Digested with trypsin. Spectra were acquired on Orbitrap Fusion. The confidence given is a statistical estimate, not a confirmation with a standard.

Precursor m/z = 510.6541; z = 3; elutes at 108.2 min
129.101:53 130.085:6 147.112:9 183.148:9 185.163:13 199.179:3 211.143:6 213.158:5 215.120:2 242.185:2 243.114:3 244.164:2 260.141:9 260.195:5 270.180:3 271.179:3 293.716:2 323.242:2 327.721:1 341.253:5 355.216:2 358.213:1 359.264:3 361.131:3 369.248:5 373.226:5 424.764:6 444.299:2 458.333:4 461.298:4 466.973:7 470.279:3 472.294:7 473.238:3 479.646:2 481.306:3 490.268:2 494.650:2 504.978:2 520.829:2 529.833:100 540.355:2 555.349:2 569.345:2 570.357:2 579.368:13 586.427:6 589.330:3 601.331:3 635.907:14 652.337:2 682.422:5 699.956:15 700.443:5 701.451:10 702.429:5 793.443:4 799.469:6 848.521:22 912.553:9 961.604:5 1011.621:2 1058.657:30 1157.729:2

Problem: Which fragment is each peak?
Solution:
  147.112 y1 +K
  260.195 y2 +L
  359.264 y3 +V
  458.333 y4 +V
  586.427 y5 +K
  293.716 y5^2+
  701.451 y6 +D
  848.521 y7 +F
  424.764 y7^2+
  961.604 y8 +L
  481.306 y8^2+
  1058.657 y9 +P
  529.833 y9^2+
  1157.729 y10 +V
  579.368 y10^2+
  635.907 y11^2+ +L
  699.956 y12^2+ +K
  466.973 y12^3+
  260.141 b2 +MK
  373.226 b3 +L
  472.294 b4 +V
  569.345 b5 +P
  682.422 b6 +L
  129.101 y1-H2O
  130.085 y1-NH3
  242.185 y2-H2O
  341.253 y3-H2O
  520.829 y9-H2O^2+
  570.357 y10-H2O^2+
  243.114 b2-NH3
  355.216 b3-H2O
  444.299 a4
  504.978 precursor-NH3^3+
  183.148 PL-CO internal
  185.163 LV-CO internal
  211.143 PL internal
  213.158 LV internal
  358.213 PLF internal
  473.238 PLFD internal
  490.268 FDKV internal
  601.331 PLFDK internal

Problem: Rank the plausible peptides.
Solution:
1) MKLVPLFDKVVLK: secure